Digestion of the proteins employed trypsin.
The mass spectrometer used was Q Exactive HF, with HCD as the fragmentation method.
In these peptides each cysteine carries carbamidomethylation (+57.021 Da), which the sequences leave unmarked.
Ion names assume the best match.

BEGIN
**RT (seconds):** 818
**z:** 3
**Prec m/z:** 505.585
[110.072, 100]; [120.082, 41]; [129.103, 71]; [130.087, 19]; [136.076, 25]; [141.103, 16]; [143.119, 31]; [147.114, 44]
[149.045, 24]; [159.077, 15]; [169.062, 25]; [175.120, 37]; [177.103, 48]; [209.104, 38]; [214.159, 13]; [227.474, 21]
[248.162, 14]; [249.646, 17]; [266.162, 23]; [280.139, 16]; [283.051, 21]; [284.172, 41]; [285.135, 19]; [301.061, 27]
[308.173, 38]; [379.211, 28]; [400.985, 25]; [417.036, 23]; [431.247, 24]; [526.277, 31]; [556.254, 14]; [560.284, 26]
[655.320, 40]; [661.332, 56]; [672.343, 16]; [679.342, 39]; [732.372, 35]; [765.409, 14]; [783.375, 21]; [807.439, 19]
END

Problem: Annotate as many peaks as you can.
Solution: 110.072 [imm. H] | 120.082 [imm. F] | 129.103 [y1-H2O] | 130.087 [y1-NH3] | 143.119 [a2] | 147.114 [y1] | 209.104 [int AH] | 266.162 [y2-H2O] | 280.139 [int AHA] | 284.172 [y2] | 285.135 [int FH] | 308.173 [b3] | 379.211 [b4] | 431.247 [y3] | 526.277 [b5] | 560.284 [y4] | 655.320 [b6] | 661.332 [y5] | 732.372 [y6] | 783.375 [b7]

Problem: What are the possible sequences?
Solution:
  VAHAFEQATEFHK | 99%

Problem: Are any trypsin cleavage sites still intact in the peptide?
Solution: No missed cleavages.

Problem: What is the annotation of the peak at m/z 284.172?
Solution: The peak at m/z 284.172 belongs to y2, i.e. the last 2 residues (HK), charge 1+.

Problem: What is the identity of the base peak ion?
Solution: m/z 110.072 is identified as imm. H, representing the immonium ion of histidine.